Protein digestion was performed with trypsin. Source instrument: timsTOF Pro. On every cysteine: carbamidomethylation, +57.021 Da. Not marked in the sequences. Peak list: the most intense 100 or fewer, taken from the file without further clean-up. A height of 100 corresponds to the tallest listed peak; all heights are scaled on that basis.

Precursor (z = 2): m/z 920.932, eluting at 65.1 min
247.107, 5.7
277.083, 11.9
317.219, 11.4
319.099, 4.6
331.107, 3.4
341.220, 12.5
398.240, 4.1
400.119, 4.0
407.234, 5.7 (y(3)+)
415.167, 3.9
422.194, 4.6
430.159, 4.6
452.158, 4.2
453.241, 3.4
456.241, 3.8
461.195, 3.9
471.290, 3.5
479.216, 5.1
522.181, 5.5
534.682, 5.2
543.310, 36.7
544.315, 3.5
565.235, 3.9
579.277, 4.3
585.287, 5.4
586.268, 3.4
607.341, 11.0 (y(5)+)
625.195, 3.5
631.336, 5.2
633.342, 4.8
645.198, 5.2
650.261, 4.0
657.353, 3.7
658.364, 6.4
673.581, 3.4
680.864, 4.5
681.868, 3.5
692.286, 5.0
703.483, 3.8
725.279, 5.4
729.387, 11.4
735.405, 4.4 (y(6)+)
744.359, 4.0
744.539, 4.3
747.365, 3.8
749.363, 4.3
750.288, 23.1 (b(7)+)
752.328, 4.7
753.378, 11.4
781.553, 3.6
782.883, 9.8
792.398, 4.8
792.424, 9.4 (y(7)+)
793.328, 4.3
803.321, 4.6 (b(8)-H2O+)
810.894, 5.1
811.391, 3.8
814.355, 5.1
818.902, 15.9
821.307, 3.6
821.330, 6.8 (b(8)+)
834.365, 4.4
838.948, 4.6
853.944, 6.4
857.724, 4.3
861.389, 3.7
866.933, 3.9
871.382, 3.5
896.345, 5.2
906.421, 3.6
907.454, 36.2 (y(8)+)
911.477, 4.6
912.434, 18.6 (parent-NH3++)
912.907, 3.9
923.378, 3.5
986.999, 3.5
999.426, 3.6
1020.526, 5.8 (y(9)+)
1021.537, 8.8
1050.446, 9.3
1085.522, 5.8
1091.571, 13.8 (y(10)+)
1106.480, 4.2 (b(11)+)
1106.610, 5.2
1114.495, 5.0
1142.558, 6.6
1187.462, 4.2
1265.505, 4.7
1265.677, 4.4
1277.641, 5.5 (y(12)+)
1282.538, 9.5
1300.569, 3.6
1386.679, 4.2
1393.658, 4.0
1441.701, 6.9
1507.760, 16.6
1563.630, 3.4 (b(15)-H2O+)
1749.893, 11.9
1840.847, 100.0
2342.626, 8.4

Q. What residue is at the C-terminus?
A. K, lysine.

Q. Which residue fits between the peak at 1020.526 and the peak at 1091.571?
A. The step is 71.045; alanine (A) has residue mass 71.037 and matches it.

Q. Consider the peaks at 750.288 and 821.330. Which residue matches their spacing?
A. That is a gap of 71.042, so it matches alanine (A) (residue mass 71.037).

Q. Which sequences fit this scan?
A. YDIGDGEAIDGQSLM[Oxidation]IK (high)
Apparently also in the isolation window: NLIDEDGNNQWPEGLK (2+), giving y(3)+ 317.219, b(3)+ 341.220, b(4)+ 456.241, y(5)+ 543.310, b(5)+ 585.287, y(6)+ 729.387, b(8)+ 871.382, y(10)+ 1142.558